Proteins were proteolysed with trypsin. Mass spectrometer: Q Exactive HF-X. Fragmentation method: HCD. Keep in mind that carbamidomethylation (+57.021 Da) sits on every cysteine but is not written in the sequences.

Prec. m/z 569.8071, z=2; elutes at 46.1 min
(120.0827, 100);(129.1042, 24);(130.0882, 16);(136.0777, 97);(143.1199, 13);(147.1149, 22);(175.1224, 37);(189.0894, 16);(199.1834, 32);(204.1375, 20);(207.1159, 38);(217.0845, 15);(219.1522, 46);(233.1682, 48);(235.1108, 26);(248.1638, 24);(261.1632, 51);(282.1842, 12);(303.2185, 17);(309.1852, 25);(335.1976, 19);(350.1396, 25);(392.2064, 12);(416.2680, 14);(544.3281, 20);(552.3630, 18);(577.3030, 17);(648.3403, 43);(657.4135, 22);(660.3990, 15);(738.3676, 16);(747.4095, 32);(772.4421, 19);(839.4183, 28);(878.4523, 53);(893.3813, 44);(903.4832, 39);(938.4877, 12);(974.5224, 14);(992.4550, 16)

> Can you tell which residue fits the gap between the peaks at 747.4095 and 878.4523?
Here the gap is 131.0428, a match for methionine (M) with its residue mass of 131.0405.

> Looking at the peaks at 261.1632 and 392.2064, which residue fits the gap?
Gap: 131.0432 | Match: methionine (M) | Residue mass: 131.0405

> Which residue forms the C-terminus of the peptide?
Arginine [R].

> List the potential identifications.
IFMVASVSER
ID confidence: 99%
Alternatives: none found

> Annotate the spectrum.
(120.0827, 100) [imm. F];(129.1042, 24) [unknown];(130.0882, 16) [unknown];(136.0777, 97) [unknown];(143.1199, 13) [unknown];(147.1149, 22) [unknown];(175.1224, 37) [y1];(189.0894, 16) [unknown];(199.1834, 32) [unknown];(204.1375, 20) [unknown];(207.1159, 38) [unknown];(217.0845, 15) [unknown];(219.1522, 46) [unknown];(233.1682, 48) [a2];(235.1108, 26) [unknown];(248.1638, 24) [unknown];(261.1632, 51) [b2];(282.1842, 12) [unknown];(303.2185, 17) [unknown];(309.1852, 25) [unknown];(335.1976, 19) [unknown];(350.1396, 25) [unknown];(392.2064, 12) [b3];(416.2680, 14) [unknown];(544.3281, 20) [unknown];(552.3630, 18) [unknown];(577.3030, 17) [y5];(648.3403, 43) [y6];(657.4135, 22) [unknown];(660.3990, 15) [unknown];(738.3676, 16) [unknown];(747.4095, 32) [y7];(772.4421, 19) [unknown];(839.4183, 28) [unknown];(878.4523, 53) [y8];(893.3813, 44) [unknown];(903.4832, 39) [unknown];(938.4877, 12) [unknown];(974.5224, 14) [unknown];(992.4550, 16) [unknown]